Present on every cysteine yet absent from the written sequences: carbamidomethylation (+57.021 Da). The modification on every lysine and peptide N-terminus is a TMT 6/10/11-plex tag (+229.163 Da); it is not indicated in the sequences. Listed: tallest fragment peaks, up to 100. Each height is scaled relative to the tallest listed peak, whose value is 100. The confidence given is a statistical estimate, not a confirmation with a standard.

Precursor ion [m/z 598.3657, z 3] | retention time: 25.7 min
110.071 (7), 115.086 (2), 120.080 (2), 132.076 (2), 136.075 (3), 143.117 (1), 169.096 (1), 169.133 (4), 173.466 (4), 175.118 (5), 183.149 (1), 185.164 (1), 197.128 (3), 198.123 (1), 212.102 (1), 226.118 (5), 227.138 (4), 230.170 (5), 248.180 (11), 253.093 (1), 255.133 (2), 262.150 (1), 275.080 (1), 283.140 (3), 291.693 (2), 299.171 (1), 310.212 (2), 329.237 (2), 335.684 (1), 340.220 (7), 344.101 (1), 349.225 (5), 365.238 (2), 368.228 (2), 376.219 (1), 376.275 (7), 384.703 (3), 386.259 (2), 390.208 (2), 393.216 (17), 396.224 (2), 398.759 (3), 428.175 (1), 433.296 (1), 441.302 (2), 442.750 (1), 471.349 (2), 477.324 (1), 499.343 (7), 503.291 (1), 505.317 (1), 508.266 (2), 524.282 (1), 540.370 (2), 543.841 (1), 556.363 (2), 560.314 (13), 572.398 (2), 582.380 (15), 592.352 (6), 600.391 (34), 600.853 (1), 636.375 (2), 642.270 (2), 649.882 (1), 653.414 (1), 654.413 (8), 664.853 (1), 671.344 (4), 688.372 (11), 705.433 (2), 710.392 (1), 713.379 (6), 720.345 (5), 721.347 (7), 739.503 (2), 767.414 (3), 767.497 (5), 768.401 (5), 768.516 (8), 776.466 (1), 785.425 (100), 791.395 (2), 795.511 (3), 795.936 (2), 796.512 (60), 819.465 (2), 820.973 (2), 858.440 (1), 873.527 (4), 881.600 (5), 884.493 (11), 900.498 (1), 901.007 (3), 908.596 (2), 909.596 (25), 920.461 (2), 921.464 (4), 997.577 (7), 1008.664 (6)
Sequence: VGLTPVIVPQGIQSR 99%
Modified residues: only the fixed ones | Intensity explained: 69% | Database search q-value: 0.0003 | Protein match: 3-hydroxyacyl-CoA dehydrogenase-like protein (CTHT_0034930, G0S6H4) | Location: 281-295
Fragment matches:
y7+	785.425
b6+	796.512
b4+	600.391
b7+	909.596
y7++	393.216
b4-H2O+	582.380
y5+	560.314
y6+	688.372
y8+	884.493
a6+	768.516
y9+	997.577
b3+	499.343
b8+	1008.664
y7-NH3+	768.401
tag ion	230.170
a7+	881.600
int PQ	226.118
y1+	175.118
int PV-CO	169.133
y6-NH3+	671.344
int PV	197.128
int PQG	283.140
y7-H2O+	767.414
y7-NH3++	384.703
b2+	386.259
b1+	329.237
y3+	390.208
int PVI	310.212
a4+	572.398
int PQGI	396.224
a3+	471.349
y4+	503.291
int PQGIQ	524.282
y2+	262.150
y6-H2O++	335.684
int PQ-CO	198.123
y8++	442.750
int QGI	299.171

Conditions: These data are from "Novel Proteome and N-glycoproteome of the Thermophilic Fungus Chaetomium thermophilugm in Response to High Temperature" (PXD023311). The sample was obtained from Thermochaetoides thermophila. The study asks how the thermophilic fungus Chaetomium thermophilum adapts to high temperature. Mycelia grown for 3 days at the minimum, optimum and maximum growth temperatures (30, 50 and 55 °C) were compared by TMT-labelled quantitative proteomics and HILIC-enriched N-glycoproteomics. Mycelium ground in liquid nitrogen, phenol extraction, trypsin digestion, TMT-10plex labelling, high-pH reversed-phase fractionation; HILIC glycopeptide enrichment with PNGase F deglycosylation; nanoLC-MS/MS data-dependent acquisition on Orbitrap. Sample conditions: strain: CGMCC 3.17990; material: mycelium; medium: CCM medium; time: 3 days growth; temperature: 30, 50 and 55 °C mixed in one TMT set; fraction: 18. The protein sample was treated with trypsin for digestion. MS instrument: Q Exactive Plus | fragmentation: HCD.